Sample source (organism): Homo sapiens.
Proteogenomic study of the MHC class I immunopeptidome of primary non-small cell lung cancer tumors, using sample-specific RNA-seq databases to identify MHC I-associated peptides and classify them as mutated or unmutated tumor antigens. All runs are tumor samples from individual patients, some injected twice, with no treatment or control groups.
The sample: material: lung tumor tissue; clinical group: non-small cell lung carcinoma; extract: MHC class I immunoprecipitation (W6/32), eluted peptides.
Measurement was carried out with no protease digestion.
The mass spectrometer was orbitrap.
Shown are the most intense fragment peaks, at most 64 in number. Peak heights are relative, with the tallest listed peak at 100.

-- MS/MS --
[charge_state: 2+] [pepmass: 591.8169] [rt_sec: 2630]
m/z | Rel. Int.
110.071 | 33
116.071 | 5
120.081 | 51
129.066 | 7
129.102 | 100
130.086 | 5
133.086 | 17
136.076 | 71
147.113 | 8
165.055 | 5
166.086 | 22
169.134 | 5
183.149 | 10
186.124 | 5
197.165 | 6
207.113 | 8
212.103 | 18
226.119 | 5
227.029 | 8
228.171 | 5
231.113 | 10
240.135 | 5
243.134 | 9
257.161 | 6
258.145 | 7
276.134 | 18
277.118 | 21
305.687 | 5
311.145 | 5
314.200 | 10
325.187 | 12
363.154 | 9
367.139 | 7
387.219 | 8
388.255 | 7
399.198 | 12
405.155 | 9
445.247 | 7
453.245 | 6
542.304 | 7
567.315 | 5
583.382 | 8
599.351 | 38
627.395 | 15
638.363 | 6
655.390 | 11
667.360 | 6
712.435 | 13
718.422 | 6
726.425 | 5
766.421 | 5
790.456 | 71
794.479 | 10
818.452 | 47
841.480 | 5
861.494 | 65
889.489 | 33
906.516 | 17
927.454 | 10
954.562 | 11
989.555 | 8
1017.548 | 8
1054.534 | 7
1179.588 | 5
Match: KQRELYAQF
Probability: 0.99
Mods: none; Formula: C54H83N15O15; Explained intensity: 48%; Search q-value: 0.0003; Source protein: TBC1 domain family member 13 (TBC1D13, Q9NVG8); Protein positions: 65-73; Species: Homo sapiens; Observed mass: 1181.619 Da
Matched peaks: 136.08 imm Y; 790.46 a6; 861.49 a7; 120.08 imm F; 818.45 b6; 889.49 b7; 166.09 y1; 277.12 y2-NH3; 276.13 y2-H2O; 627.40 a5; 655.39 b5; 1017.55 b8; 989.56 a8; 1054.53 y8; 445.25 b7^2; 542.30 b4; 638.36 b5-NH3; 257.16 b2; 240.14 b2-NH3
Looks chimeric with: KVIELPNIQK/2 at m/z 591.37, with 147.11 y1; 228.17 b2; 388.26 y3; 583.38 b5; 599.35 y5; 712.44 y6; 794.48 b7; 841.48 y7; 954.56 y8